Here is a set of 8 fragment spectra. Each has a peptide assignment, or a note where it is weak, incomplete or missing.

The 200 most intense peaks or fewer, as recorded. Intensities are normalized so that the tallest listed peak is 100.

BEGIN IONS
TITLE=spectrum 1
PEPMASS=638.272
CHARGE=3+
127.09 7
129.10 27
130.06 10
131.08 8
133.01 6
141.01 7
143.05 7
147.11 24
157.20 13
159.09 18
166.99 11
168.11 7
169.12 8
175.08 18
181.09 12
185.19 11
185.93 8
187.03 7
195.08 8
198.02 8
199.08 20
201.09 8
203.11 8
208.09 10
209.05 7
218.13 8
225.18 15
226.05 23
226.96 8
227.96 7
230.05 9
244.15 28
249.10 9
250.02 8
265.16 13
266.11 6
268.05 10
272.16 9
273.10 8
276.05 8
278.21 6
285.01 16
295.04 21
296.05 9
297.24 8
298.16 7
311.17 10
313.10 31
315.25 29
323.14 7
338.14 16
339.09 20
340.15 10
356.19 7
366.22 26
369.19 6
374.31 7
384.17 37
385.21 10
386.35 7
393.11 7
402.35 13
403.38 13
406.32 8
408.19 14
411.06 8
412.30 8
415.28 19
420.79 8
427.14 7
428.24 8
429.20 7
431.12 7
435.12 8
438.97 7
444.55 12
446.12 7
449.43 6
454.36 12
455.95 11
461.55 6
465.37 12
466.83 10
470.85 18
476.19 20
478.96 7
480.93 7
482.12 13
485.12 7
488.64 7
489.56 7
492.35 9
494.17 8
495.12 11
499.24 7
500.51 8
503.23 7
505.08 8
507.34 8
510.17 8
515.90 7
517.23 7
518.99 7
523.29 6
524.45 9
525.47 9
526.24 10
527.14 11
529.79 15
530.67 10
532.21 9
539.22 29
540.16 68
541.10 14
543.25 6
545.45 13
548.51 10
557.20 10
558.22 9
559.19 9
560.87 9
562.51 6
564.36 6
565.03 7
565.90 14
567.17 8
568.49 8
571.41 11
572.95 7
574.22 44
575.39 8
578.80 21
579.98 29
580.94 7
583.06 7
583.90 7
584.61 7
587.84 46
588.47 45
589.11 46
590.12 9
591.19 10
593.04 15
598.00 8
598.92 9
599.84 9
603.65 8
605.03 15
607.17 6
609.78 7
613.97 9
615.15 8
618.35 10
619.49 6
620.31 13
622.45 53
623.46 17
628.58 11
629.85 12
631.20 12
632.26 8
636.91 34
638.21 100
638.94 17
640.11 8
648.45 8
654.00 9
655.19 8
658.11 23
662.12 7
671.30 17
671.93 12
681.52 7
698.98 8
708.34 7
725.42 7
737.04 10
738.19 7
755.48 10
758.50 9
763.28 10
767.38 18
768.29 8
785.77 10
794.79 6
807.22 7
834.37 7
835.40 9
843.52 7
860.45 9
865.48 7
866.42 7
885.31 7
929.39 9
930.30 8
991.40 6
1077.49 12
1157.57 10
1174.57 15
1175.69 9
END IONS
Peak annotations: -
Top candidate: no reliable match

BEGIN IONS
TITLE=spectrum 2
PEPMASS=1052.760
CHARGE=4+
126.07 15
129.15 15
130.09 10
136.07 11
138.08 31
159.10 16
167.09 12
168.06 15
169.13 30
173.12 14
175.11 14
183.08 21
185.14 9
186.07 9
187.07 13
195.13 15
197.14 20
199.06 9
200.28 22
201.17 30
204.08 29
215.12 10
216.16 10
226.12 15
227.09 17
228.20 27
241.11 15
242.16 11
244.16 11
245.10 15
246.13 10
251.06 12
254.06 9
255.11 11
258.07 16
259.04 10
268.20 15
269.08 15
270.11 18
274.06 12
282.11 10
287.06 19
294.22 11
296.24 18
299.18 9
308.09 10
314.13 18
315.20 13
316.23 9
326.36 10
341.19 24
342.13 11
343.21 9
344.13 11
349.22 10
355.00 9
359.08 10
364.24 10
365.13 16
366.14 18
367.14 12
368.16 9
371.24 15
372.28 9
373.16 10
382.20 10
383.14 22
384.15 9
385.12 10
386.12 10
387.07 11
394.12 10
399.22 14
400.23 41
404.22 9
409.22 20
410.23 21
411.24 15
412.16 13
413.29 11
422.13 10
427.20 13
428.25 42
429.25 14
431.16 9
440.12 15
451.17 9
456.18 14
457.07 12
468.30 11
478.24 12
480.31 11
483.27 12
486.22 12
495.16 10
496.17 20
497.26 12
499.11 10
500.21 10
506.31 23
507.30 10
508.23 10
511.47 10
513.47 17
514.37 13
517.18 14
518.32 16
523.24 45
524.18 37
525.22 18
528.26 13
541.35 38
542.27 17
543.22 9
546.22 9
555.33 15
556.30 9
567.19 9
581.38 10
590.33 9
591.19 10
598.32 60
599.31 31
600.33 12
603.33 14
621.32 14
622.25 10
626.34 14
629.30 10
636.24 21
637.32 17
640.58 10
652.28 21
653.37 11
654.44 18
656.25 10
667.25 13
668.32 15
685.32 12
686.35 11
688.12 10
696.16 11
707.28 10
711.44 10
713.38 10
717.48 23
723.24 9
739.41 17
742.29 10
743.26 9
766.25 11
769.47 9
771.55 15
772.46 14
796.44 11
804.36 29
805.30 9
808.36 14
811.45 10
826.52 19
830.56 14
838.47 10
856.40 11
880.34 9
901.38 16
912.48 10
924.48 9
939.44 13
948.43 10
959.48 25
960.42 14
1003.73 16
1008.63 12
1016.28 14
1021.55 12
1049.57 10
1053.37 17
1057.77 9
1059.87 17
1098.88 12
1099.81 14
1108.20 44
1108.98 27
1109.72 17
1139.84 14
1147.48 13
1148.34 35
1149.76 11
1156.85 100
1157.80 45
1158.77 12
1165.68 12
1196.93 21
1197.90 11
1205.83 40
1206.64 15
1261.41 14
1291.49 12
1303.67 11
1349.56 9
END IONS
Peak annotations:
| m/z | ion |
|---|---|
| 175.11 | y1+ |
| 400.23 | y3+ |
| 598.32 | y5+ |
| 959.48 | y8+ |
| 1147.48 | y10+ |
| 1205.83 | y21++ |
| 1303.67 | y23++ |
| 201.17 | b2+ |
| 314.13 | b3+ |
| 428.25 | b4+ |
| 541.35 | b5+ |
| 654.44 | b6+ |
| 711.44 | b7+ |
| 826.52 | b8+ |
| 1049.57 | y10-H3PO4+ |
| 183.08 | b2-H2O+ |
| 296.24 | b3-H2O+ |
| 410.23 | b4-H2O+ |
| 173.12 | a2+ |
| 1108.20 | y20-H3PO4++ or y19++ |
| 1156.85 | y20++ or y21-H3PO4++ |
| 159.10 | imm W |
| 429.25 | b4+ isotope |
| 542.27 | b5+ isotope |
| 599.31 | y5+ isotope |
| 960.42 | y8+ isotope |
Top candidate: EALNIIGDISTSTVSTPVPPPVDDTWLQNTSGHS(ph)PTPQR - 80%; else EALNIIGDISTSTVSTPVPPPVDDTWLQNT(ph)SGHSPTPQR - 10%

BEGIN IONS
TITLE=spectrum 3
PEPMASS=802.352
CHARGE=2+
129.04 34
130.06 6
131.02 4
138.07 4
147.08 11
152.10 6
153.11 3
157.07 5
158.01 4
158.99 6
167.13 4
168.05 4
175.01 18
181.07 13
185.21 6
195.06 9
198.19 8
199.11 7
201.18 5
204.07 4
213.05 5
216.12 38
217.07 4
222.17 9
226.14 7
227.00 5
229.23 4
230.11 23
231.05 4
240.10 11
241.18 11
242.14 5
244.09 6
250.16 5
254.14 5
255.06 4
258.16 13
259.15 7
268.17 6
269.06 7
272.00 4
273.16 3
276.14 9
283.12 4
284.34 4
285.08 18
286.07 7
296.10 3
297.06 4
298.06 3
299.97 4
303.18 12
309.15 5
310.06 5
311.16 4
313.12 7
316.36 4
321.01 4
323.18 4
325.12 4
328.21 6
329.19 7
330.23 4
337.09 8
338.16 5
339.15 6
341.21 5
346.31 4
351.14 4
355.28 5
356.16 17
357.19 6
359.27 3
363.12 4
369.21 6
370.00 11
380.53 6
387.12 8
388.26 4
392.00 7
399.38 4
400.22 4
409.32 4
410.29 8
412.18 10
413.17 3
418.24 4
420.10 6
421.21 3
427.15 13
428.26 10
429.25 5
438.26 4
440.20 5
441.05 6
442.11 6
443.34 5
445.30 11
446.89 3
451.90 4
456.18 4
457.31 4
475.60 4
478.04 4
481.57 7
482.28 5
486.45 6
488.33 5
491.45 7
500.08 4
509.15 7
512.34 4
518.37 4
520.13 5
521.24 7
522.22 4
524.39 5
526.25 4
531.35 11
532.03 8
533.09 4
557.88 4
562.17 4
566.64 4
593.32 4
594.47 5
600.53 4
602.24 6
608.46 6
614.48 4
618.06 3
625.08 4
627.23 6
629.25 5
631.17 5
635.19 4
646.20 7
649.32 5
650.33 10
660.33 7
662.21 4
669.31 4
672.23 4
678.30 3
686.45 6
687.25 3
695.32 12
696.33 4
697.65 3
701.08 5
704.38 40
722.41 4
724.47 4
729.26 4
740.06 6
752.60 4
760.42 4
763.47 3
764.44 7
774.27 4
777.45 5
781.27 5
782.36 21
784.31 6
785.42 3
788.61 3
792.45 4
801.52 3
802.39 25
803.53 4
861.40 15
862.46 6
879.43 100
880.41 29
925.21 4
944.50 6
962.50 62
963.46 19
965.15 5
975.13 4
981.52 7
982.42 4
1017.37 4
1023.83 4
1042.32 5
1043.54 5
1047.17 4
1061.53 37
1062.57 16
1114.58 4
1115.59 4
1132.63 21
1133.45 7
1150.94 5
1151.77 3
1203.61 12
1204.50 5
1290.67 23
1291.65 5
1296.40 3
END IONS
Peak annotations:
| m/z | ion |
|---|---|
| 175.01 | y1+ |
| 521.24 | y5+ |
| 695.32 | y7+ |
| 782.36 | y8+ |
| 879.43 | y9+ |
| 216.12 | b2+ |
| 303.18 | b3+ |
| 445.30 | b5+ |
| 861.40 | y9-H2O+ |
| 962.50 | y10-H3PO4+ |
| 1061.53 | y11-H3PO4+ |
| 1132.63 | y12-H3PO4+ |
| 1203.61 | y13-H3PO4+ |
| 1290.67 | y14-H3PO4+ |
| 285.08 | b3-H2O+ |
| 356.16 | b4-H2O+ |
| 427.15 | b5-H2O+ |
| 526.25 | b6-H2O+ |
| 627.23 | b7-H3PO4+ |
| 696.33 | y7+ isotope |
| 880.41 | y9+ isotope |
| 963.46 | y10-H3PO4+ isotope |
| 1062.57 | y11-H3PO4+ isotope |
| 1133.45 | y12-H3PO4+ isotope |
| 1204.50 | y13-H3PO4+ isotope |
| 1291.65 | y14-H3PO4+ isotope |
Top candidate: SQSAAVT(ph)PSSSTSSAR - 99%

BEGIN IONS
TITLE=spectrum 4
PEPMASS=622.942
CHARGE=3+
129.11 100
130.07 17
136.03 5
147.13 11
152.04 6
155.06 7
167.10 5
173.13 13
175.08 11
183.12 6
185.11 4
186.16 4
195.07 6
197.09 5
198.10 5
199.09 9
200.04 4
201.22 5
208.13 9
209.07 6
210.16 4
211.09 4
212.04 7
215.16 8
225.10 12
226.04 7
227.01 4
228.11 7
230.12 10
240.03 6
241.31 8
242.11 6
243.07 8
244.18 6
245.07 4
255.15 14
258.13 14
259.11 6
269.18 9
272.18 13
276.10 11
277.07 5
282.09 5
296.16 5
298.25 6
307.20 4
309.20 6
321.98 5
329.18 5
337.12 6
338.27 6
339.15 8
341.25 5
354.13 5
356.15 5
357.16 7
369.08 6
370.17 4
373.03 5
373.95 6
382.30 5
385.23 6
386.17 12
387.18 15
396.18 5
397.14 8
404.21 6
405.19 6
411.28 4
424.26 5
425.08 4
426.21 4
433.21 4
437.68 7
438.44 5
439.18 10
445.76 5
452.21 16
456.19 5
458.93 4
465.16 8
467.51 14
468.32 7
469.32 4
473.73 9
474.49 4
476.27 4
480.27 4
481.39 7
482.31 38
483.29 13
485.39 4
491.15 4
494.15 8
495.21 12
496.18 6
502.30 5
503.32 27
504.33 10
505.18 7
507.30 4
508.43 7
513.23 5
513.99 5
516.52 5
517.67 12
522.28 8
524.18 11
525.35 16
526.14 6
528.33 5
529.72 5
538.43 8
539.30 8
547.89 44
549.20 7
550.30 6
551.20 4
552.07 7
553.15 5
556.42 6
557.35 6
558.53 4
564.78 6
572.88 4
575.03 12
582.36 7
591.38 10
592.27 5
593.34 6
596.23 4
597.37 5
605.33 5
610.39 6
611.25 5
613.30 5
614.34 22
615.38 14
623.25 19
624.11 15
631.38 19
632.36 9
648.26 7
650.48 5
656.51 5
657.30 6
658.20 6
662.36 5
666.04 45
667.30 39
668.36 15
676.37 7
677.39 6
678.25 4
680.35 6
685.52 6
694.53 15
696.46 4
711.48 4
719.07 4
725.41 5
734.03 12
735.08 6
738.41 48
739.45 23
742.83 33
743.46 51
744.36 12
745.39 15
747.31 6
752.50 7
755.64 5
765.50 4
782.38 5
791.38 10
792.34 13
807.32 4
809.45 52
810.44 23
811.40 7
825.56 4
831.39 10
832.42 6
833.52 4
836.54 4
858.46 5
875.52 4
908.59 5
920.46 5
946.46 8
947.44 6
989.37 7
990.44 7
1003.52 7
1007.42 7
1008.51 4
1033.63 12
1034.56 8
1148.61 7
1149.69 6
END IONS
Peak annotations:
| m/z | ion |
|---|---|
| 147.13 | y1+ |
| 276.10 | y2+ |
| 404.21 | y3+ |
| 503.32 | y4+ |
| 631.38 | y5+ |
| 831.39 | y7+ |
| 243.07 | b2+ |
| 524.18 | b5+ |
| 129.11 | y1-H2O+ |
| 258.13 | y2-H2O+ |
| 386.17 | y3-H2O+ |
| 387.18 | y3-NH3+ |
| 614.34 | y5-NH3+ |
| 809.45 | b8-H3PO4+ |
| 504.33 | y4+ isotope |
| 632.36 | y5+ isotope |
| 810.44 | b8-H3PO4+ isotope |
| 832.42 | y7+ isotope |
Top candidate: LESHGSS(ph)EESLQVQEK - 30%; else LESHGSSEES(ph)LQVQEK - 30%; else LESHGS(ph)SEESLQVQEK - 30%; else LES(ph)HGSSEESLQVQEK - 5%

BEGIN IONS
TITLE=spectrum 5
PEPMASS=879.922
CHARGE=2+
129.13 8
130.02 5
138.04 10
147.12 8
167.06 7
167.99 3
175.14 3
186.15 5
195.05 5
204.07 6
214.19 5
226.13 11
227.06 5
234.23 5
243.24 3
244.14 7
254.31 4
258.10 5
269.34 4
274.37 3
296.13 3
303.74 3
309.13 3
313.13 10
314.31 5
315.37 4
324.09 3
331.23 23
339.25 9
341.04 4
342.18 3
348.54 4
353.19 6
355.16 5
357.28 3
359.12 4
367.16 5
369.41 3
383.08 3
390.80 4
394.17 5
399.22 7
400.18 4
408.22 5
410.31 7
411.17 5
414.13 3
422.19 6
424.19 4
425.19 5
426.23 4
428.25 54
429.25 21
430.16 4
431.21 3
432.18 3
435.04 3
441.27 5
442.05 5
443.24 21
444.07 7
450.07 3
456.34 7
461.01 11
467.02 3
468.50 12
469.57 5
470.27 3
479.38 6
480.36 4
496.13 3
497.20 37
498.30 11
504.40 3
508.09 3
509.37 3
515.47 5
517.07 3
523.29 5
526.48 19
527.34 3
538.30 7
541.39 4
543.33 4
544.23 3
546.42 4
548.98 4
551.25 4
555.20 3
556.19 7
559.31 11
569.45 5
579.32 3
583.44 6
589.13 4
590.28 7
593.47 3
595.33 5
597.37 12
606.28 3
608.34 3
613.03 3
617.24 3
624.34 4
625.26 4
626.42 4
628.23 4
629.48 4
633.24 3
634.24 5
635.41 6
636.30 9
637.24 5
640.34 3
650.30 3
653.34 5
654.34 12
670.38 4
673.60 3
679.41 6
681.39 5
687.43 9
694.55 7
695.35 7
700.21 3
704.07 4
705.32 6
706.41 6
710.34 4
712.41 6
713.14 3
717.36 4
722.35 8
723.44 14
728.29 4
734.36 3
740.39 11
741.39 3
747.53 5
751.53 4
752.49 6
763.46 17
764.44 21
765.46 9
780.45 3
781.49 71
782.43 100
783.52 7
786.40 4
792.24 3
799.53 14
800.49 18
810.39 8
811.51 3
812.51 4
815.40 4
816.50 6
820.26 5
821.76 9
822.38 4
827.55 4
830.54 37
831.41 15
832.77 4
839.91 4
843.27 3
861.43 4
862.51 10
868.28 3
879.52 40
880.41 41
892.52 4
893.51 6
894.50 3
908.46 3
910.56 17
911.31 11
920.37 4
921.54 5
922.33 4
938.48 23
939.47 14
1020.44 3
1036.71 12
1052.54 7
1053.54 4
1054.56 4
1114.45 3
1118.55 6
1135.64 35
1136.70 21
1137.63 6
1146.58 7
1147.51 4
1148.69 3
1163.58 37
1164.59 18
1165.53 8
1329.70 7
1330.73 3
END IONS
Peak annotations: -
Top candidate: unknown

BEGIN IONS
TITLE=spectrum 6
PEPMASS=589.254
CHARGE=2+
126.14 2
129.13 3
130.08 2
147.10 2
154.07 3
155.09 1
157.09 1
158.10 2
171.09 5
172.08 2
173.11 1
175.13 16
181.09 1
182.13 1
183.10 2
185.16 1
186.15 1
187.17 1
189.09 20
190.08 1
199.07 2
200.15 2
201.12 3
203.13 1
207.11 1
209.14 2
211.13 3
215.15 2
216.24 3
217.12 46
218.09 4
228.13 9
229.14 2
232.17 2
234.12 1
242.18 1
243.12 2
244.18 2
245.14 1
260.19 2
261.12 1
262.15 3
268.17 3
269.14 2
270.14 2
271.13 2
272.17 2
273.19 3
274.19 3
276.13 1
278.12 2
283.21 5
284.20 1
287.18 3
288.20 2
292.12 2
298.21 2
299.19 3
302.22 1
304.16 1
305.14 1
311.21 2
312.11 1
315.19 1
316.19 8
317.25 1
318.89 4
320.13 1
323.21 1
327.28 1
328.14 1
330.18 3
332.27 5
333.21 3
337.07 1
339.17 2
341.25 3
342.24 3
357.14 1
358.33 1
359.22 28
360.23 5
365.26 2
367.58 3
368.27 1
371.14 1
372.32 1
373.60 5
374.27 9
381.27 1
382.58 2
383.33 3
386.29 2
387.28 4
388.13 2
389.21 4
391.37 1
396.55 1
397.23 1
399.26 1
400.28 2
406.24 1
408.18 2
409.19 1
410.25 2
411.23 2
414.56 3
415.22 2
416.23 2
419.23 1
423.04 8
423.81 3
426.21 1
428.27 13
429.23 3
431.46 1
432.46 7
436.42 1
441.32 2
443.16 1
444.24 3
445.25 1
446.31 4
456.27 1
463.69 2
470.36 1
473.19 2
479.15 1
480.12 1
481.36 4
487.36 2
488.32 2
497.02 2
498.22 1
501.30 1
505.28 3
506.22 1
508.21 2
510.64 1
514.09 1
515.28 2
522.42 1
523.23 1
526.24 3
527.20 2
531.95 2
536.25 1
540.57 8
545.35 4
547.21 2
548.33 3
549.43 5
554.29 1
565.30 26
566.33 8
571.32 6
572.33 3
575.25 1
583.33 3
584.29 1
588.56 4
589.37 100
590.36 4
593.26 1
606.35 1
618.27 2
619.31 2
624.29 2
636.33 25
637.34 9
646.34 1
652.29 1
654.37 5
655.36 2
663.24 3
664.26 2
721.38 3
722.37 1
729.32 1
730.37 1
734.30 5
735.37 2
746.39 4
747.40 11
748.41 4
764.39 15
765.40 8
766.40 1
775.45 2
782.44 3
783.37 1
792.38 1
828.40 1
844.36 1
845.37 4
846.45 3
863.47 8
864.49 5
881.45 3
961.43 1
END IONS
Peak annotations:
| m/z | ion |
|---|---|
| 175.13 | y1+ |
| 262.15 | y2+ |
| 359.22 | y3+ |
| 526.24 | y4+ |
| 332.27 | y5++ |
| 734.30 | y6+ |
| 481.36 | y8++ |
| 217.12 | b2+ |
| 316.19 | b3+ |
| 444.24 | b4+ |
| 515.28 | b5+ |
| 652.29 | b6+ |
| 428.27 | y4-H3PO4+ |
| 565.30 | y5-H3PO4+ |
| 283.21 | y5-H3PO4++ |
| 636.33 | y6-H3PO4+ |
| 764.39 | y7-H3PO4+ |
| 845.37 | y7-NH3+ |
| 863.47 | y8-H3PO4+ |
| 721.38 | b7-H3PO4+ |
| 189.09 | a2+ |
| 540.57 | precursor-H3PO4++ |
| 360.23 | y3+ isotope |
| 429.23 | y4-H3PO4+ isotope |
| 445.25 | b4+ isotope |
| 566.33 | y5-H3PO4+ isotope |
| 637.34 | y6-H3PO4+ isotope |
| 722.37 | b7-H3PO4+ isotope |
| 735.37 | y6+ isotope |
| 765.40 | y7-H3PO4+ isotope |
| 864.49 | y8-H3PO4+ isotope |
Top candidate: SEVQAHS(ph)PSR - 99%

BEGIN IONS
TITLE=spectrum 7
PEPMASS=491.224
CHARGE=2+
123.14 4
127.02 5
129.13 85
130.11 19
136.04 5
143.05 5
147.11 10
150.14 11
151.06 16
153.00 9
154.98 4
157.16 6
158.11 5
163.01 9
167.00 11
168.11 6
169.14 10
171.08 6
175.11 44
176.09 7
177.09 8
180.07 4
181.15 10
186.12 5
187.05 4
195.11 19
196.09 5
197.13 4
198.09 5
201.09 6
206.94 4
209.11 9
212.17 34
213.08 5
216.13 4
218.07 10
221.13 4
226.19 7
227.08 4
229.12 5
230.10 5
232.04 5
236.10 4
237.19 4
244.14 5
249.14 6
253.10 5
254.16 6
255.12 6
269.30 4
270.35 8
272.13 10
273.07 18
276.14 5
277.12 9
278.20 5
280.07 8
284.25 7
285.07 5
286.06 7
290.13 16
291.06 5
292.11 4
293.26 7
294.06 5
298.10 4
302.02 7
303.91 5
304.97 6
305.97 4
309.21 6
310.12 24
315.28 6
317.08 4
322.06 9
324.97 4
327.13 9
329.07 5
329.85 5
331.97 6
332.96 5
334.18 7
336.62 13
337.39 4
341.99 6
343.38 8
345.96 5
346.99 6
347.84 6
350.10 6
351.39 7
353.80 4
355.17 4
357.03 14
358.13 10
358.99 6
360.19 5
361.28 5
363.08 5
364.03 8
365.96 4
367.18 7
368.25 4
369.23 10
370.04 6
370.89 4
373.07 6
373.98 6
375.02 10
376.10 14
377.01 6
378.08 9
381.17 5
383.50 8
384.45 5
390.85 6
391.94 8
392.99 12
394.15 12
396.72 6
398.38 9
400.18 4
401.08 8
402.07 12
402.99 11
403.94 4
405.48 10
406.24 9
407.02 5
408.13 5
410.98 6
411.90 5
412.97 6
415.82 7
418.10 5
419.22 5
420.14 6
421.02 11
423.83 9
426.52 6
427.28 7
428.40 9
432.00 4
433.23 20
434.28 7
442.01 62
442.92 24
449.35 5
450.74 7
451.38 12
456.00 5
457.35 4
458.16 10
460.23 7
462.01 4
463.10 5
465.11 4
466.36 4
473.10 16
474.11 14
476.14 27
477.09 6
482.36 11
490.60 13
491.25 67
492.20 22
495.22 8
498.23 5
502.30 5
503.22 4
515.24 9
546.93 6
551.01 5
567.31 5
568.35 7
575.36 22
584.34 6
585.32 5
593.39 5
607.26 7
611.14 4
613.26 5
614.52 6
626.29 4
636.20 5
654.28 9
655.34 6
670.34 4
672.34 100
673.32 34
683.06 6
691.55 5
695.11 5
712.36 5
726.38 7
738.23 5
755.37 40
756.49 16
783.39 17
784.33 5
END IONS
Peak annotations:
| m/z | ion |
|---|---|
| 175.11 | y1+ |
| 290.13 | y2+ |
| 419.22 | y3+ |
| 476.14 | y4+ |
| 575.36 | y5+ |
| 672.34 | y6+ |
| 310.12 | b2+ |
| 272.13 | y2-H2O+ |
| 273.07 | y2-NH3+ |
| 458.16 | y4-H2O+ |
| 654.28 | y6-H2O+ |
| 755.37 | y7-H3PO4+ |
| 212.17 | b2-H3PO4+ |
| 309.21 | b3-H3PO4+ |
| 442.01 | precursor-H3PO4++ |
| 482.36 | precursor-H2O++ |
| 477.09 | y4+ isotope |
| 673.32 | y6+ isotope |
| 756.49 | y7-H3PO4+ isotope |
Top candidate: KT(ph)PVGEDR - 99%

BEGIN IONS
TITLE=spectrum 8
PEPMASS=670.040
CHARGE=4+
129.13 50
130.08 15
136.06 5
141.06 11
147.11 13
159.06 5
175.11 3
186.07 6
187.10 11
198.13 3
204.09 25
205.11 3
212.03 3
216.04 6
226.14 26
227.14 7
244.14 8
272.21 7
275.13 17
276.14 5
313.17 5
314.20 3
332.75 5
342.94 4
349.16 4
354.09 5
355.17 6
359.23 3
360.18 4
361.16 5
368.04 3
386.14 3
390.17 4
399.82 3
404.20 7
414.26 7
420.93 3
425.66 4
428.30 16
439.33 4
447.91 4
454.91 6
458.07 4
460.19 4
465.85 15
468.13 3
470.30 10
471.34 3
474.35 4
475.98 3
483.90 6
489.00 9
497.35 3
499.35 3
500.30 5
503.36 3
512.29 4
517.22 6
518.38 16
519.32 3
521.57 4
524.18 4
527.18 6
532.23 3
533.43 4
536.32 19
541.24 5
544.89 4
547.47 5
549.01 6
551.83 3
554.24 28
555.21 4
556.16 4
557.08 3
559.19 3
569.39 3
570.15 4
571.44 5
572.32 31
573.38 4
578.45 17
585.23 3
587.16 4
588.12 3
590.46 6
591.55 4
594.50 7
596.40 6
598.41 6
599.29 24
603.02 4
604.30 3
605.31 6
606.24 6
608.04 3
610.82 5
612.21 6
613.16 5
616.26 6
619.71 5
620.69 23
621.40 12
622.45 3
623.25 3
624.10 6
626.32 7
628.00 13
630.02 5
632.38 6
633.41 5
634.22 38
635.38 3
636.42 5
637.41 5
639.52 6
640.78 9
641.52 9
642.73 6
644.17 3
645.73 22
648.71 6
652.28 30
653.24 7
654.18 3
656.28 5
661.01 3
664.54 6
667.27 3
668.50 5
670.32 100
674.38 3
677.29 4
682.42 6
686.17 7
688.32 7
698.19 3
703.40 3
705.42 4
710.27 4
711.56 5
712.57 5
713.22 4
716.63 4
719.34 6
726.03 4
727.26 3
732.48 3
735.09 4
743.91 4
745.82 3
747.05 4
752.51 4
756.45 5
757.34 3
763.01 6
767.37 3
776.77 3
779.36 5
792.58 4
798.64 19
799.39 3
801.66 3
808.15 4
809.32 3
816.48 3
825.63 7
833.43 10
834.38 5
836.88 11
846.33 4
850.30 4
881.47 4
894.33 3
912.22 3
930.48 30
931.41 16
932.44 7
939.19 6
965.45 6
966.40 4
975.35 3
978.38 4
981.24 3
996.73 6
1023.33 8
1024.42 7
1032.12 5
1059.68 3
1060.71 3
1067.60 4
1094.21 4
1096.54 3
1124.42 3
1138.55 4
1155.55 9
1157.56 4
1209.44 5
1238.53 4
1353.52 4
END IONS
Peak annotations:
| m/z | ion |
|---|---|
| 147.11 | y1+ |
| 204.09 | y2+ |
| 275.13 | y3+ |
| 404.20 | y4+ |
| 517.22 | y5+ |
| 632.38 | y6+ |
| 719.34 | y7+ |
| 930.48 | y9+ |
| 1155.55 | y11+ |
| 578.45 | y11++ |
| 808.15 | y15++ |
| 187.10 | b2+ |
| 244.14 | b3+ |
| 1023.33 | b18++ |
| 129.13 | y1-H2O+ |
| 186.07 | y2-H2O+ |
| 386.14 | y4-H2O+ |
| 313.17 | b4-H3PO4+ |
| 850.30 | b8-H3PO4+ |
| 425.66 | b8-H3PO4++ |
| 1209.44 | b11-H3PO4+ |
| 605.31 | b11-H3PO4++ |
| 648.71 | b12-H3PO4++ |
| 1032.12 | b19-H3PO4++ |
| 159.06 | a2+ |
| 216.04 | a3+ |
| 833.43 | y8+ or b7+ |
| 645.73 | precursor-H3PO4++++ |
| 931.41 | y9+ isotope |
Top candidate: ADGS(ph)HREDDEDSKPKPNSDLEAGK - 98%

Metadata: The biological source of the sample is Mus musculus. Source instrument: Orbitrap Fusion Lumos. Fragment tolerance: 0.5 m/z.